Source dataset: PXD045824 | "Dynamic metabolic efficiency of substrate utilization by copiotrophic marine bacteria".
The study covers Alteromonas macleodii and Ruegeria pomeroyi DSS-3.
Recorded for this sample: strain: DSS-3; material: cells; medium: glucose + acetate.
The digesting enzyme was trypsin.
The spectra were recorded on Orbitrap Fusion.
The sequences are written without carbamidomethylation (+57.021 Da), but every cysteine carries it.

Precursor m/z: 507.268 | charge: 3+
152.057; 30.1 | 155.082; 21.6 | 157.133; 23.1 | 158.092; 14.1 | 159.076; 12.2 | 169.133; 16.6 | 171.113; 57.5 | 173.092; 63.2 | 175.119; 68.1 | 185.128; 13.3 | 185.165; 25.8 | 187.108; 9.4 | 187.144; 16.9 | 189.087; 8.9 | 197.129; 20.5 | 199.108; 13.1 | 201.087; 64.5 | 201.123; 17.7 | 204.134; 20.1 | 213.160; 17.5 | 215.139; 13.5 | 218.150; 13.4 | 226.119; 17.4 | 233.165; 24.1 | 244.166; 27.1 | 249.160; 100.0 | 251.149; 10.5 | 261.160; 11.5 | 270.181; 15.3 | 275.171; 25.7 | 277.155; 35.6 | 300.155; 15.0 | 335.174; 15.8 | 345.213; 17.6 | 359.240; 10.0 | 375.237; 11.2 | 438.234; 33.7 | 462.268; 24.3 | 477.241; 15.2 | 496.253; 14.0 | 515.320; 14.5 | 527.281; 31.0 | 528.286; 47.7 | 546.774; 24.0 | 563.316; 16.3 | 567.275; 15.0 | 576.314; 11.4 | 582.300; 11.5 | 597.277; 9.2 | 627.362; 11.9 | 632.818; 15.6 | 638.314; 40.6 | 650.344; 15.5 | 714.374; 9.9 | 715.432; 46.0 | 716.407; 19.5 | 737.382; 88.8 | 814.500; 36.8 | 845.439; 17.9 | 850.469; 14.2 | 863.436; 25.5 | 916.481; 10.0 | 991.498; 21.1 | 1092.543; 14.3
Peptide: AAITATGAGSIRDMGK, almost certain, 99%
Modifications: none
Calculated mass: 1518.7824 Da
Protein: GatB/YqeY domain protein (SPO1378, Q5LTN5)
Protein positions: 112-127
Protein's organism: Ruegeria pomeroyi
Neutral mass: 1518.782 Da
Residues whose order the peaks leave open: A1-I3, G7-A8, S10-D13, G15-K16
Labelled peaks:
y2-17	187.108
y2	204.134
y3	335.174
y10^2+	496.253
b12-17^2+	527.281
y11^2+	546.774
y12^2+	582.300
y13^2+	632.818
b9	714.374
y8	863.436
y10	991.498
y11	1092.543